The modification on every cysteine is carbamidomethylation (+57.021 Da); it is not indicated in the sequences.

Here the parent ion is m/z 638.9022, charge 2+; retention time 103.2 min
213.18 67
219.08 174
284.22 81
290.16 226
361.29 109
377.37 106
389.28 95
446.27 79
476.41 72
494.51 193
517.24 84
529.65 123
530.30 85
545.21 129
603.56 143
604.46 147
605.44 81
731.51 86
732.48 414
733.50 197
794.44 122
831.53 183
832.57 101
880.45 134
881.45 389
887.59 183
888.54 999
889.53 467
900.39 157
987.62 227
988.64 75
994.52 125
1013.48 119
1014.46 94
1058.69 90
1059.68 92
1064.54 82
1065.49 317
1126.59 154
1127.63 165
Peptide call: AFAVGVQQVLLK(+4.03)
Confidence in the match: near certain
Close rivals: none close
Modified residues: a SILAC label on K12
Error: +3.6 ppm
Share of listed intensity explained: 71%
Backbone bonds with an ion: 11 of 11
Protein match: Importin-7 (IPO7, O95373)
Residues: 295-306
Species: Homo sapiens
Observed mass: 1275.790 Da
Fragment assignments: 219.08 = b2, 290.16 = b3, 361.29 = a4, 377.37 = y3, 389.28 = b4, 446.27 = b5, 476.41 = y4, 494.51 = y9²⁺, 517.24 = a6, 530.30 = y10²⁺, 545.21 = b6, 603.56 = y11²⁺, 604.46 = y5, 732.48 = y6, 733.50 = y6 13C, 831.53 = y7, 832.57 = y7 13C, 888.54 = y8, 889.53 = y8 13C, 900.39 = b9, 987.62 = y9, 988.64 = y9 13C, 1013.48 = b10, 1014.46 = b10 13C, 1058.69 = y10, 1126.59 = b11

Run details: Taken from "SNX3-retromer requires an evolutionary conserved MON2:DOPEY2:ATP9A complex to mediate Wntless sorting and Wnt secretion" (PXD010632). Source organism: Homo sapiens. Conditions of this sample: strain: RPE-1; material: cell lysate; extract: GFP nanotrap immunoprecipitation; silac channels: GFP (light), GFP-SNX3 (medium), GFP-SNX12 (heavy). Protein digestion was performed with trypsin. Peptides were fragmented with CID and the spectra were recorded on LTQ Orbitrap Velos. MS2 resolution: low (0.5 m/z tolerance).